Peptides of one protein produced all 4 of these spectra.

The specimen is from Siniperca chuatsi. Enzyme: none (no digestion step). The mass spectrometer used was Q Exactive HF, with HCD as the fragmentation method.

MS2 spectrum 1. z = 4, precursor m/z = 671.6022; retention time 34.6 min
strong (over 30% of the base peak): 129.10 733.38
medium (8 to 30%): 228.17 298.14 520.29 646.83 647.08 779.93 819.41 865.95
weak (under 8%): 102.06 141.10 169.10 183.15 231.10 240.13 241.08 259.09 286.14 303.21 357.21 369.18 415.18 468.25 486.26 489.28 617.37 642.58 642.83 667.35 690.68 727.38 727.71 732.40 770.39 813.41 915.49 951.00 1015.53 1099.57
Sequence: VKEEPAEAVGDWRKNIEDKADRK
Match probability: 99%
Fragment ions:
102.06	imm E
129.10	y1-H2O
141.10	internal-PA-CO
169.10	internal-PA
228.17	b2
231.10	internal-EE-CO
241.08	internal-EE-H2O
259.09	internal-EE
298.14	internal-EPA
303.21	y2
357.21	b3
369.18	internal-PAEA
468.25	b4-H2O
486.26	b4
489.28	y4
520.29	y12^3
617.37	y5
646.83	y22^4
647.08	y22^4 iso1
667.35	parent-NH3^4
732.40	y6
733.38	y19^3
779.93	y12^2
819.41	y21^3
865.95	y14^2
915.49	y15^2
951.00	y16^2
1015.53	y17^2
1099.57	y19^2

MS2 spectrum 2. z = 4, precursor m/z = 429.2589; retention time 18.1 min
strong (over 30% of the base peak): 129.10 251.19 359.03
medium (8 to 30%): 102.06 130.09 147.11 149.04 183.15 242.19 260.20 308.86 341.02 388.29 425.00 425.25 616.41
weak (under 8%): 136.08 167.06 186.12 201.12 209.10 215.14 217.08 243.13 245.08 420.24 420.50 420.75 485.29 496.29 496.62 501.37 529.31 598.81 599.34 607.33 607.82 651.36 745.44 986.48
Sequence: KVGKADKEIEDLKIK
Match probability: 99%
Fragment ions:
102.06	imm E
129.10	y1-H2O
130.09	y1-NH3
147.11	y1
242.19	y2-H2O
251.19	y4^2
260.20	y2
388.29	y3
420.24	b8-NH3^2
425.00	parent-NH3^4
425.25	parent-NH3^4 iso1
485.29	b9^2
496.29	y13^3
496.62	y13^3 iso1
501.37	y4
529.31	y14^3
598.81	b11-NH3^2
607.33	b11^2
616.41	y5
651.36	y11^2
745.44	y6

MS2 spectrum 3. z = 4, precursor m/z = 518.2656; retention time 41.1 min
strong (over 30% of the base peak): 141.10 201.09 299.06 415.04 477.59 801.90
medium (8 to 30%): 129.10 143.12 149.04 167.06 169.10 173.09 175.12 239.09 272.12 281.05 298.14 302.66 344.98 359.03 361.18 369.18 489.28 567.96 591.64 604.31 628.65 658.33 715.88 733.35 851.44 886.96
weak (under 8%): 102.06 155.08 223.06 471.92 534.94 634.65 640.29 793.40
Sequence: PAEAVGDWRKNIEDKADR
Match probability: 99%
Fragment ions:
102.06	imm E
141.10	a2
169.10	b2
173.09	internal-AE-CO
175.12	y1
201.09	internal-AE
272.12	internal-AEA
298.14	b3
302.66	y5^2
361.18	y3
369.18	b4
477.59	y11^3
489.28	y4
534.94	y13^3
567.96	y14^3
591.64	y15^3
604.31	y5
634.65	y16^3
640.29	b7
658.33	y17^3
715.88	y11^2
733.35	y6
793.40	y13-NH3^2
801.90	y13^2
851.44	y14^2
886.96	y15^2

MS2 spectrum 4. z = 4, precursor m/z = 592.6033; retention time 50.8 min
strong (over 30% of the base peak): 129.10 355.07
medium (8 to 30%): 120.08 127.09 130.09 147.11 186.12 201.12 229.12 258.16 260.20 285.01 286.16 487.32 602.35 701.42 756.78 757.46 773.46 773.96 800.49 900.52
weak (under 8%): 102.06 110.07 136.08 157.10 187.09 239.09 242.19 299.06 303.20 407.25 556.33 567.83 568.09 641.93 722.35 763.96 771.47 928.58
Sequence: VGKADKEIEDLKIKVVDLAGVK
Match probability: 99%
Fragment ions:
102.06	imm E
129.10	a2
130.09	y1-NH3
147.11	y1
157.10	b2
186.12	internal-GK
201.12	internal-DL-CO
229.12	internal-DL
242.19	internal-LK
303.20	y3
487.32	y5
556.33	b15^3
567.83	y21^4
568.09	y21^4 iso1
602.35	y6
641.93	y12^2
701.42	y7
756.78	y21^3
763.96	y14^2
800.49	y8
928.58	y9

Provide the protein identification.
Troponin I (B9VJM2).

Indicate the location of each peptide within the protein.
KVGKADKEIEDLKIK (81-95), VGKADKEIEDLKIKVVDLAGVK (82-103), VKEEPAEAVGDWRKNIEDKADRK (143-165), PAEAVGDWRKNIEDKADR (147-164).

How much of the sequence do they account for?
A total of 46 of 171 residues (27%).